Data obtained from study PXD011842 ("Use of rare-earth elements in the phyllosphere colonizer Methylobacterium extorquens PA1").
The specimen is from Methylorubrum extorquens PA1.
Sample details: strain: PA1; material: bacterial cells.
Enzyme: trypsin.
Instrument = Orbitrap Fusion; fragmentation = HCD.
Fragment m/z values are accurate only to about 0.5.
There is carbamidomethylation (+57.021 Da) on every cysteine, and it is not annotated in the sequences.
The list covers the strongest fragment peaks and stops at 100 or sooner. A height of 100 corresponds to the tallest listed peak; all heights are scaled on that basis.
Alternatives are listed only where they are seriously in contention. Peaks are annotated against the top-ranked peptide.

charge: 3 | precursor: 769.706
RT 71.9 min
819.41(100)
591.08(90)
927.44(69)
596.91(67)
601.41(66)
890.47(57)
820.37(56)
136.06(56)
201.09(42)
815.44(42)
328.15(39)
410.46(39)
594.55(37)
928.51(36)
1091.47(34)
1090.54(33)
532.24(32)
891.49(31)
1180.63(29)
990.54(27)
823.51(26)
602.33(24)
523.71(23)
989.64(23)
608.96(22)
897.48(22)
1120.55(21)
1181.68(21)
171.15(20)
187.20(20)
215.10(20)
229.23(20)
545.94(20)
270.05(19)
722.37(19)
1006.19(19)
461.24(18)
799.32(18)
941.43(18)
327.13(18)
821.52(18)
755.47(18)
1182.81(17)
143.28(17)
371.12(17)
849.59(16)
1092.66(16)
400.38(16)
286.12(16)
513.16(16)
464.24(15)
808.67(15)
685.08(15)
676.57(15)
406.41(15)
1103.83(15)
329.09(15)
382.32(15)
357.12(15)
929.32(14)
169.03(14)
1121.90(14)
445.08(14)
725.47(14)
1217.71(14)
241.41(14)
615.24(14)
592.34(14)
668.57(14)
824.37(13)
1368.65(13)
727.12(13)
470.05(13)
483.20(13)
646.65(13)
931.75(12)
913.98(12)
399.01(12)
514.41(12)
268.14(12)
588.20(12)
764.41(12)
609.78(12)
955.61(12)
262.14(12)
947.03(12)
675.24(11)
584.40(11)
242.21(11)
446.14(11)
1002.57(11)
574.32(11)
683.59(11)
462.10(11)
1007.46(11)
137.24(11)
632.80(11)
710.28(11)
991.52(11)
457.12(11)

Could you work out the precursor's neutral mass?
2306.096 Da, obtained as 3 × (m/z − 1.00728).

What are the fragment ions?
722.37 [y6], 819.41 [y7], 410.46 [y7 2+], 890.47 [y8], 989.64 [y9], 1120.55 [y10], 1217.71 [y11], 268.14 [b2], 601.41 [b5], 927.44 [b8], 464.24 [b8 2+], 1090.54 [b9], 545.94 [b9 2+], 594.55 [b10 2+], 136.06 [immonium Y], 602.33 [b5 isotope], 820.37 [y7 isotope], 891.49 [y8 isotope], 928.51 [b8 isotope]

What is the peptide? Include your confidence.
1) (-17.03)-QRYGLPNDYPMVAPNYAAQR (prob. 99%)

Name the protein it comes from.
MucR family transcriptional regulator (BK022_02285, A0A1S1PA01), residues 107 to 126.

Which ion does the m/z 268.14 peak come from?
The signal at m/z 268.14 corresponds to b2, namely the first 2 residues (QR), charge 1+.

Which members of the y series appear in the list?
y6, y7, y8, y9, y10 and y11.